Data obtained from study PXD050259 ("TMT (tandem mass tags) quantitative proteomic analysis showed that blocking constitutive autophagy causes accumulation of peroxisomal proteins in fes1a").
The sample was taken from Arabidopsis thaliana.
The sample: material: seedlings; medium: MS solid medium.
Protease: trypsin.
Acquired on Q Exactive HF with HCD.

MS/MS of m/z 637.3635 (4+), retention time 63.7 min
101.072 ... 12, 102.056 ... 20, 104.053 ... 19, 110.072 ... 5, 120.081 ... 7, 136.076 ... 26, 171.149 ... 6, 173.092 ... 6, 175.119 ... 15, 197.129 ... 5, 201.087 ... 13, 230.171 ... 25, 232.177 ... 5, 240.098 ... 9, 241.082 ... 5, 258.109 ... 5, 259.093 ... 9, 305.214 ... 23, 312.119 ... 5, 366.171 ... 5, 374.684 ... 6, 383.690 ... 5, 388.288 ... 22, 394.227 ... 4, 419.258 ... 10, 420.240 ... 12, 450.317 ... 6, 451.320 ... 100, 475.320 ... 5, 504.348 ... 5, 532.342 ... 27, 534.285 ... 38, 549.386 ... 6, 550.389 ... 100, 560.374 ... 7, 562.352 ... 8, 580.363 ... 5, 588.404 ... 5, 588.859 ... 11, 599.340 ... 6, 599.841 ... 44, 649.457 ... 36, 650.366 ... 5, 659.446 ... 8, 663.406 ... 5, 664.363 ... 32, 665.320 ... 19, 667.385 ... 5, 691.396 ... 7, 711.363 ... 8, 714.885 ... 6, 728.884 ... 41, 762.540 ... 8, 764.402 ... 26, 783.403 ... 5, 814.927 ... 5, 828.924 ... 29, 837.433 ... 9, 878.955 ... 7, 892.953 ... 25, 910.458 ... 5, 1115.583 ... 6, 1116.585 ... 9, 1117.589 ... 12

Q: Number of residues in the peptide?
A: 14 residues in total.

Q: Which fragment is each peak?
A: {"451.320": "y1 +K(+304.21)", "550.389": "y2 +V", "649.457": "y3 +V", "762.540": "y4 +L", "420.240": "b1 +(+304.21)-D", "534.285": "b2 +N", "665.320": "b3 +M", "599.841": "b5^2 +TK(+304.21)", "664.363": "b6^2 +E", "728.884": "b7^2 +E", "764.402": "b8^2 +A", "828.924": "b9^2 +E", "892.953": "b10^2 +Q", "173.092": "int. EA-CO", "201.087": "int. EA", "240.098": "int. EQ-H2O", "241.082": "int. EE-H2O", "258.109": "int. EQ", "259.093": "int. EE", "562.352": "int. K(+304.21)E", "691.396": "int. K(+304.21)EE", "101.072": "imm Q", "102.056": "imm E", "104.053": "imm M", "305.214": "tag ion"}

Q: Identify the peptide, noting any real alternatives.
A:
1) (+304.21)-DNMTK(+304.21)EEAEQLVVK(+304.21) [99%]

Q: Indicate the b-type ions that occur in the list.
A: b1, b2, b3, b5, b6, b7, b8, b9 and b10.

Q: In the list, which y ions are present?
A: y1, y2, y3 and y4.